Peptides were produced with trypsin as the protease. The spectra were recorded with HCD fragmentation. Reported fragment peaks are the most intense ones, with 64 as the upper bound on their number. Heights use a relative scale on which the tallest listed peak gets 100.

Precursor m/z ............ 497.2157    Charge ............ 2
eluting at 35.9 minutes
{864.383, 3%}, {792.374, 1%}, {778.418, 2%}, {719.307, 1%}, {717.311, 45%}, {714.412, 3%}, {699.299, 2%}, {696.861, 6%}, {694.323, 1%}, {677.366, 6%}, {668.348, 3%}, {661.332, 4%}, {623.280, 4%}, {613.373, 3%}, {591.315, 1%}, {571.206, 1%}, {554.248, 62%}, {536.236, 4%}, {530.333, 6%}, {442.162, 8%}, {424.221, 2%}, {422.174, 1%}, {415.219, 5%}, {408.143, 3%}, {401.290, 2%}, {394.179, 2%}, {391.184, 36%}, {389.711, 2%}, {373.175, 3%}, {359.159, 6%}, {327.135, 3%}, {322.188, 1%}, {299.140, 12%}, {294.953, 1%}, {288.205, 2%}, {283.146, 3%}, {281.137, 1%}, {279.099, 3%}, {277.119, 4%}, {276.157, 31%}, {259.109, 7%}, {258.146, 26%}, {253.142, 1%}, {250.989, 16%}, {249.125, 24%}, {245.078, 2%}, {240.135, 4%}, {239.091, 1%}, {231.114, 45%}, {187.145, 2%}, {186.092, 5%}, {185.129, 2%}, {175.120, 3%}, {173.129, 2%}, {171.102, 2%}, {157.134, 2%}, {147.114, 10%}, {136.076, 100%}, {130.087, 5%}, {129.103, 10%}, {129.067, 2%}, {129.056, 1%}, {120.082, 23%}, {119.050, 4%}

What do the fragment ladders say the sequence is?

The precursor's neutral mass is 992.417 Da, given m/z 497.2157 and charge 2+.

y ions in order from the C-terminus, measured from water plus a proton (19.018):
y1 147.114: +128.096 = K
y2 276.157: +129.043 = E
y3 391.184: +115.027 = D
y4 554.248: +163.064 = Y
y5 717.311: +163.063 = Y
y6 864.383: +147.072 = F
From the last y ion to the whole peptide (MH+): 129.04 = E

Answer: the peptide is EFYYDEK, with calculated mass 992.413 Da.

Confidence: 99%
Explained peaks: immonium F (120.082) | y_1-H2O (129.103) | y_1-NH3 (130.087) | immonium Y (136.076) | y_1 (147.114) | internal-DE (245.078) | a_2 (249.125) | y_2-H2O (258.146) | b_2-H2O (259.109) | y_2 (276.157) | b_2 (277.119) | internal-YD (279.099) | internal-YY-CO (299.140) | internal-YY (327.135) | y_5^2 (359.159) | y_3-H2O (373.175) | y_3 (391.184) | internal-YDE (408.143) | b_3-H2O (422.174) | internal-YYD (442.162) | y_4-H2O (536.236) | y_4 (554.248) | internal-YYDE (571.206) | y_5-H2O (699.299) | y_5 (717.311) | y_6 (864.383)